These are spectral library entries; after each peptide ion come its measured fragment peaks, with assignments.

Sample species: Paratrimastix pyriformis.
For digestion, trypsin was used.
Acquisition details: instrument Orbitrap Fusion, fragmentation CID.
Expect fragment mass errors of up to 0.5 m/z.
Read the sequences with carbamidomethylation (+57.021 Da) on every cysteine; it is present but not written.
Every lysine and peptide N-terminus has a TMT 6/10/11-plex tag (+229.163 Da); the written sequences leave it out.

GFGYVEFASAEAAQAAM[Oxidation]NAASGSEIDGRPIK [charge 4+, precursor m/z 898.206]
844.97;100%
931.75;87% y16²⁺
865.20;80% b15²⁺
730.15;65% y12²⁺ or b12²⁺
967.67;40%
1031.19;38% y18²⁺ or b18²⁺
765.66;37% y13²⁺ or b13²⁺
1067.32;32%
966.90;29% y17²⁺
882.55;27% b6
694.82;26%
822.67;25% y14²⁺
694.16;24%
1066.48;23% b19²⁺ or y19²⁺
498.92;23%
863.97;21%
620.83;21%
996.73;20%
650.92;18% y10²⁺
1021.19;14%
1102.85;14%
1032.23;14%
849.27;13%
1022.91;13%
887.12;12% y15-H2O²⁺
1167.28;12%
1102.14;12%
983.09;11%
997.66;11%
1100.73;11% b8
550.91;10% b8²⁺
889.33;9%
821.26;9%
848.65;9%
585.26;9%
1101.46;9%
1387.77;9% y11 or b11
799.68;8% y5
753.39;8% b5
1029.53;8% b7
585.98;8%
621.55;7% y16³⁺
515.16;7%
740.12;7%
654.44;7% b4
867.01;7%
883.57;7% b6+i
888.16;6%
922.79;6%
514.37;6% y7²⁺
629.49;6%
720.42;6%
400.35;6% y5²⁺
685.48;6%
594.46;5%
856.49;5%
586.62;5%
376.29;5% y1
813.23;5%
813.85;5%
622.54;5%
877.91;5%
999.38;5%
579.14;5% y8²⁺
Est. probability: 0.99